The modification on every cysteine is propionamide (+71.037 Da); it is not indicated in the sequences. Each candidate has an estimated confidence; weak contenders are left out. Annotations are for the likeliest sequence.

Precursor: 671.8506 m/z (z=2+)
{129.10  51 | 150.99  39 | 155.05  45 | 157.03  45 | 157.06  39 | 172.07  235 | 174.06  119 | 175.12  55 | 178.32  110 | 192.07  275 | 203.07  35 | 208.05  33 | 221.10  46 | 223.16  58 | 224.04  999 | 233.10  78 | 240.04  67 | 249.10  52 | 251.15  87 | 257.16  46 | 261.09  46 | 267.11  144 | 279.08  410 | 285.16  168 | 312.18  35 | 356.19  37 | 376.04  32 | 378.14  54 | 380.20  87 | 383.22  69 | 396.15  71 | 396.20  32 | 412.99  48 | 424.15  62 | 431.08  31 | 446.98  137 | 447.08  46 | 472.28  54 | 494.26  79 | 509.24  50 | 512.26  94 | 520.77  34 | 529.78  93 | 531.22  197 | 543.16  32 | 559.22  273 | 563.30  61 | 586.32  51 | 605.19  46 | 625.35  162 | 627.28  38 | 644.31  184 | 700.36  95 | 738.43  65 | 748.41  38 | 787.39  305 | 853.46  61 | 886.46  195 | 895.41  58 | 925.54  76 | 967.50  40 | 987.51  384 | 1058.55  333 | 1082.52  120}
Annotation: y1 = 175.12 | y4 = 563.30 | y5 = 700.36 | y6 = 787.39 | y7 = 886.46 | y8 = 987.51 | y8²⁺ = 494.26 | y9 = 1058.55 | y9²⁺ = 529.78 | y10²⁺ = 586.32 | b2 = 172.07 | b3 = 285.16 | b4 = 356.19 | y9-H2O²⁺ = 520.77 | b2-NH3 = 155.05 | a3 = 257.16
Peptide: GNIATVSHCITR
Confidence in the match: high, 99%
Competing matches: none found
Mods: only the fixed ones; Mass error: +3.2 ppm; Backbone bonds with an ion: 8 of 11; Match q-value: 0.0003; Neutral mass: 1341.687 Da; Order taken from the database: G1-N2, C9-T11

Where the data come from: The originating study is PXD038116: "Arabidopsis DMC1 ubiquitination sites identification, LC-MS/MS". The sample: organism: Arabidopsis thaliana; material: recombinant DMC1 protein purified from Escherichia coli; treatment: in vitro ubiquitination assay. Proteolysis: trypsin. Run on Orbitrap Fusion Lumos.